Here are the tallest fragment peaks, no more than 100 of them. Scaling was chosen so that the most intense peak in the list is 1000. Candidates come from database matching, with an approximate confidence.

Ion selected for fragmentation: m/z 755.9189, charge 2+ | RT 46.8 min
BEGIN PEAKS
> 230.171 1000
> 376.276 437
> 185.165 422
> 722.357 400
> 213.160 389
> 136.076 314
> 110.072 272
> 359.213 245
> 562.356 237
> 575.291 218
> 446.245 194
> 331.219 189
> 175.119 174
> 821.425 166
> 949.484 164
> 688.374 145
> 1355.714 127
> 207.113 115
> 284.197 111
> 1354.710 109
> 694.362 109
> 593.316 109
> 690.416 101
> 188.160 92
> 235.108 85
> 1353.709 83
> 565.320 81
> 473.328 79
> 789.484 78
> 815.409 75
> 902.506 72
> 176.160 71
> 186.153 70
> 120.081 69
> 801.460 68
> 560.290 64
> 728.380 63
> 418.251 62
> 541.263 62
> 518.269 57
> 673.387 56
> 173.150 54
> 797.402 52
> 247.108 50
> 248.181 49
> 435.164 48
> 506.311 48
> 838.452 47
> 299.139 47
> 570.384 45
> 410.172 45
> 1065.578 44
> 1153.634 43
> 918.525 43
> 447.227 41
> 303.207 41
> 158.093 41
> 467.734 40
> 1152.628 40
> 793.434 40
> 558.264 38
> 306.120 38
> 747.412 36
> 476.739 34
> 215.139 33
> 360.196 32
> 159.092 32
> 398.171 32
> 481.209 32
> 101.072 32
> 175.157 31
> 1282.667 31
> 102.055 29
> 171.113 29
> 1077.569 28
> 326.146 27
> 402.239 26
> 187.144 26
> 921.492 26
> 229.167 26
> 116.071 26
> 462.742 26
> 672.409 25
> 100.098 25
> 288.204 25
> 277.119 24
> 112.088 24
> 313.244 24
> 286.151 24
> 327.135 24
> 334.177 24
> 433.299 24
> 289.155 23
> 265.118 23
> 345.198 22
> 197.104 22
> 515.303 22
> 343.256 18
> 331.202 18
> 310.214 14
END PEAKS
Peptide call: (+229.16)-ESFEVQWK(+229.16)
Estimated confidence: firm
Molecular formula: C65[13C]8H109N13[15N]2O19; Calculated mass: 1509.8233 Da; Intensity explained: 45%; Cleavages seen: 7 of 7; Neutral mass: 1509.823 Da; Stretches of unproven order: none
Fragment assignments:
ion	m/z
y1	376.276
y2	562.356
y3	690.416
y4	789.484
y5	918.525
y7	1152.628
b1	359.213
b2	446.245
b3	593.316
b4	722.357
b5	821.425
b6	949.484
y3-H2O	672.409
y3-NH3	673.387
a1	331.219
a2	418.251
a3	565.320
a4	694.362
a5	793.434
a6	921.492
parent-NH3++	747.412
Imm-Q	101.072
Imm-E	102.055
Imm-F	120.081
Imm-W	159.092
intact tag	230.171
y7 13C	1153.634

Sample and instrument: Sample: Mus musculus. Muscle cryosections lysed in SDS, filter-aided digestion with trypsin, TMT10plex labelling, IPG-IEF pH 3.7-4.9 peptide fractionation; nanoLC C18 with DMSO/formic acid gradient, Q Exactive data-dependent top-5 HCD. Recorded for this sample: strain: C57BL/6 background; material: tibialis anterior muscle; health: mixed: healthy and Duchenne muscular dystrophy models; multiplexed genotypes: wild type, mdx, mdx52 (3 mice each); fraction: IEF fraction 48. Proteins were proteolysed with trypsin. Note that the data were acquired on Q Exactive with HCD fragmentation.